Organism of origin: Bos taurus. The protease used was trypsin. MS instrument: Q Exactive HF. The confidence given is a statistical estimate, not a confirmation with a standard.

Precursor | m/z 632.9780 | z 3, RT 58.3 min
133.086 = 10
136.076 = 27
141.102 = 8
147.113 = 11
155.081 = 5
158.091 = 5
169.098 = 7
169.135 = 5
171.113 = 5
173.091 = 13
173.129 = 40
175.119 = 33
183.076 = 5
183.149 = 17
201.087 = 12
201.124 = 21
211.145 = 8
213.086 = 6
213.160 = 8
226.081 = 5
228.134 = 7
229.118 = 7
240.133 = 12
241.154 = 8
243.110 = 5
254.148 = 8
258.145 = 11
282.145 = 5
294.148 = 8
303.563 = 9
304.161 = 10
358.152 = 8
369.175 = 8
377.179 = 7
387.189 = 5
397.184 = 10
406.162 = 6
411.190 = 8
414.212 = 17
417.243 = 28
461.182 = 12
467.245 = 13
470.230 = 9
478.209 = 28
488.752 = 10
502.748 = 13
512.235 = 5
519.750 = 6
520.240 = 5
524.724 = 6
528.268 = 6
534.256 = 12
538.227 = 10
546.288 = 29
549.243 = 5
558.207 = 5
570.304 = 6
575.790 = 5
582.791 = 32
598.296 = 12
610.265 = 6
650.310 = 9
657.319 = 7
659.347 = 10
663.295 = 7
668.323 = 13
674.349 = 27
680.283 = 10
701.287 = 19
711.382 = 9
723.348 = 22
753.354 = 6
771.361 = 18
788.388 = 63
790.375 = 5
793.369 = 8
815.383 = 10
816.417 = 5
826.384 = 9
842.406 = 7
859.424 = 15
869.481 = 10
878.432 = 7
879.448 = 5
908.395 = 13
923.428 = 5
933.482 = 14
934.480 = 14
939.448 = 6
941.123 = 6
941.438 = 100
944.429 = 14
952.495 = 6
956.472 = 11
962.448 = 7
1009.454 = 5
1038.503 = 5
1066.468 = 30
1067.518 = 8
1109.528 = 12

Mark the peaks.
175.12 = y1 | 304.16 = y2 | 417.24 = y3 | 546.29 = y4 | 674.35 = y5 | 788.39 = y6 | 859.42 = y7 | 956.47 = y8 | 650.31 = y11^2 | 878.43 = y15^2 | 241.15 = b2 | 598.30 = b5 | 711.38 = b6 | 941.44 = b8 | 1038.50 = b9 | 519.75 = b9^2 | 1109.53 = b10 | 158.09 = y1-NH3 | 657.32 = y5-NH3 | 771.36 = y6-NH3 | 842.41 = y7-NH3 | 939.45 = y8-NH3 | 470.23 = y8-NH3^2 | 923.43 = b8-H2O | 213.16 = a2 | 570.30 = a5 | 358.15 = internal YGH | 136.08 = imm Y

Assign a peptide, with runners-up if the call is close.
#1 (fo)-IVYGHLDDPANQEIER (probable, 85%)

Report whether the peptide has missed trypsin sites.
Zero.

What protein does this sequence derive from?
Aconitate hydratase, mitochondrial (ACO2, P20004), residues 69 to 84.

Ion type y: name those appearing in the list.
y1, y2, y3, y4, y5, y6, y7, y8, y11 and y15.

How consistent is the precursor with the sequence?
Calc. m/z 632.9744, error +5.7 ppm.